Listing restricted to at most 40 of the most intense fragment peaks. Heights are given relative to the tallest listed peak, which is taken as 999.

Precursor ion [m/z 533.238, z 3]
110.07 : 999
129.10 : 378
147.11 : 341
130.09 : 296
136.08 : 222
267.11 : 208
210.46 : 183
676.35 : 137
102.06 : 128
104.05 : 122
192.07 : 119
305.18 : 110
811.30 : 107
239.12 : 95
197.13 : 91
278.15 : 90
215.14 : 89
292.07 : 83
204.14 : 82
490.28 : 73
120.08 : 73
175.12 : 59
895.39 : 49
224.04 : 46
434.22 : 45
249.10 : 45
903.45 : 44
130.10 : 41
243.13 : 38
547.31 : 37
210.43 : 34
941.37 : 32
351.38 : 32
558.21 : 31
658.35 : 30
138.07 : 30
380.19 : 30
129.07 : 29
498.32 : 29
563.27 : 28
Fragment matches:
| m/z | ion |
|---|---|
| 147.11 | y1 +K |
| 278.15 | y2 +M |
| 895.39 | y7 |
| 267.11 | b2 +HE |
| 380.19 | b3 +I |
| 129.10 | y1-H2O |
| 130.09 | y1-NH3 |
| 249.10 | b2-H2O |
| 239.12 | a2 |
| 215.14 | int EI-CO |
| 243.13 | int EI |
| 102.06 | immonium E |
| 104.05 | immonium M |
| 110.07 | immonium H |
Hits:
#1 HEIEGHDMEEIMK - fairly high
Mods: none; Formula: C66H104N18O24S2; Calculated mass: 1596.6912 Da; Share of listed intensity explained: 61%; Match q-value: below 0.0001; Protein: Bacilliredoxin BrxA (brxA, P54170); Protein positions: 122-134; Taxon: Bacillus subtilis

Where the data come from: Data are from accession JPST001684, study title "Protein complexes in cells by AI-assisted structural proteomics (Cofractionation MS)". organism=Bacillus subtilis subsp. subtilis str. 168. Sample details: strain: 168. Protease used: trypsin. The spectra were recorded on Q Exactive.